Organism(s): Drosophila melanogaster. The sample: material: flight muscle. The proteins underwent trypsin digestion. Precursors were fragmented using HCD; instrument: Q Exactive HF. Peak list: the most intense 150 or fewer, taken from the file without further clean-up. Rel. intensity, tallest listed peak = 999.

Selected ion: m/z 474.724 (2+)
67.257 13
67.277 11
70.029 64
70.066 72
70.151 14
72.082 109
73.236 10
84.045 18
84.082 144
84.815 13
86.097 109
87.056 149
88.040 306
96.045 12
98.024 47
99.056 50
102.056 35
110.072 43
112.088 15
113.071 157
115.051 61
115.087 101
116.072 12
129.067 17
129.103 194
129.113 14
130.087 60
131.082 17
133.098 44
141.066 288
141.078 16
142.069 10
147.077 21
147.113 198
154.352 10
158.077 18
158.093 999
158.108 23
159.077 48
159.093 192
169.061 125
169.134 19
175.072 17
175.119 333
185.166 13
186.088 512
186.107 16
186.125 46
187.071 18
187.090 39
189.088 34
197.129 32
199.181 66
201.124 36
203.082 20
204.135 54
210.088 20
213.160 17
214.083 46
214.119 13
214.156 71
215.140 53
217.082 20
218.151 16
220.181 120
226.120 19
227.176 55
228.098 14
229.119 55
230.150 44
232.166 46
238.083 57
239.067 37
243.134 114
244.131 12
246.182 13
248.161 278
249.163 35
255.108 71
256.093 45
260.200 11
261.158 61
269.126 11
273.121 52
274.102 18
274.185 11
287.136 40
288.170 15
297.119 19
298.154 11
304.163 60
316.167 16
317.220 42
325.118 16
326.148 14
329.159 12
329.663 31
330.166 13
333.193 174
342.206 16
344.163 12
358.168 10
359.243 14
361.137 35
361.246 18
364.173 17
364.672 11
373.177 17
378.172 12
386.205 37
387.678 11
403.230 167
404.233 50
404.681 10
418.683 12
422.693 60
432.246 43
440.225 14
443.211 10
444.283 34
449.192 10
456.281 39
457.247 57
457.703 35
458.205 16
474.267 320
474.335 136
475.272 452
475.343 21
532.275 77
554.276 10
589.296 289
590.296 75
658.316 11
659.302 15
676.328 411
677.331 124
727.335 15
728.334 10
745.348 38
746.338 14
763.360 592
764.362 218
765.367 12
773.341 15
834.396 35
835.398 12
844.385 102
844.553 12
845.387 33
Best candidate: NASSGEVER
Confidence: 0.99
Molecular formula: C36H61N13O17; Share of listed intensity explained: 50%; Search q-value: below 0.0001; Observed mass: 947.433 Da; Order taken from the database: none
Ion assignments: 72.082 -> immonium V | 84.045 -> immonium E-H2O | 87.056 -> a1 | 102.056 -> immonium E | 112.088 -> immonium R-NH3 | 129.113 -> immonium R | 131.082 -> int(AS-CO) | 141.066 -> int(AS-H2O) | 142.069 -> int(AS-H2O) isotope | 147.077 -> int(SS-CO) | 158.093 -> a2 | 159.077 -> int(AS) | 169.061 -> b2-NH3 | 175.072 -> int(SS) | 175.119 -> y1 | 186.088 -> b2 | 187.071 -> int(GE) | 201.124 -> int(EV-CO) | 229.119 -> int(EV) | 255.108 -> b3-H2O | 256.093 -> b3-NH3 | 273.121 -> b3 | 274.102 -> int(SGE) | 287.136 -> y2-NH3 | 304.163 -> y2 | 329.663 -> y6-H2O 2+ | 330.166 -> y6-H2O 2+ isotope | 361.137 -> int(SSGE) | 373.177 -> y7-H2O 2+ | 386.205 -> y3-NH3 | 403.230 -> y3 | 404.233 -> y3 isotope | 532.275 -> y4 | 589.296 -> y5 | 590.296 -> y5 isotope | 658.316 -> y6-H2O | 659.302 -> y6-NH3 | 676.328 -> y6 | 677.331 -> y6 isotope | 745.348 -> y7-H2O | 746.338 -> y7-NH3 | 763.360 -> y7 | 764.362 -> y7 isotope | 765.367 -> y7 2nd isotope | 834.396 -> y8 | 835.398 -> y8 isotope